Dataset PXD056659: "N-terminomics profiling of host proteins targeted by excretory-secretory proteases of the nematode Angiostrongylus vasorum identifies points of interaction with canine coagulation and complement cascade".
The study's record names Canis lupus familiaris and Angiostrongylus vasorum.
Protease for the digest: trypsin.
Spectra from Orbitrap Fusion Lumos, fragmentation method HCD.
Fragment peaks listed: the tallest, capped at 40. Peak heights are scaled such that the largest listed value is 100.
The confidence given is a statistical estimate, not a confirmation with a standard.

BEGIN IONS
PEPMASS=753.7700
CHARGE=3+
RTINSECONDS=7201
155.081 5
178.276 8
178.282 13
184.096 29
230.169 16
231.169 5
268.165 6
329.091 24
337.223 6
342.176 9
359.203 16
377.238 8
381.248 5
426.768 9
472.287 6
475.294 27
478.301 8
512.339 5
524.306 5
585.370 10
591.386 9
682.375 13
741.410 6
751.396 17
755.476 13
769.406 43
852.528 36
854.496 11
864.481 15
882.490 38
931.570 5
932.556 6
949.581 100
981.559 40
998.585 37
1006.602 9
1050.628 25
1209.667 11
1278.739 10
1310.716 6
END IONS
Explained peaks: 155.081 is int PG | 230.169 is intact tag | 268.165 is int PGI | 342.176 is y_3-NH3 | 359.203 is y_3 | 377.238 is b_1 | 381.248 is int PGIL | 426.768 is y_8^2+ | 472.287 is y_4 | 475.294 is y_9^2+ | 478.301 is int PPGIL | 524.306 is b_2 | 585.370 is y_5 | 591.386 is int PPGILL | 682.375 is b_4 | 741.410 is a_5 | 751.396 is b_5-H2O | 755.476 is y_7 | 769.406 is b_5 | 852.528 is y_8 | 854.496 is a_6 | 864.481 is b_6-H2O | 882.490 is b_6 | 931.570 is y_9-H2O | 932.556 is y_9-NH3 | 949.581 is y_9 | 981.559 is b_7 | 1050.628 is y_10 | 1209.667 is b_8 | 1278.739 is y_11 | 1310.716 is b_9
Ranked matches:
- [TMT6plex]-FFGTSIVK[Succinyl]TPPGILLPSR, probability 90%
Mods: a TMT 6/10/11-plex tag on the N-terminus and succinylation on K8
Chemical formula: C104[13C]4H172N23[15N]O28
Error: +0.2 ppm
Matched intensity: 80%
Bond coverage: 13 of 17
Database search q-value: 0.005
Protein match: Fibrinogen alpha chain (FGA, A0A8I3NBI4)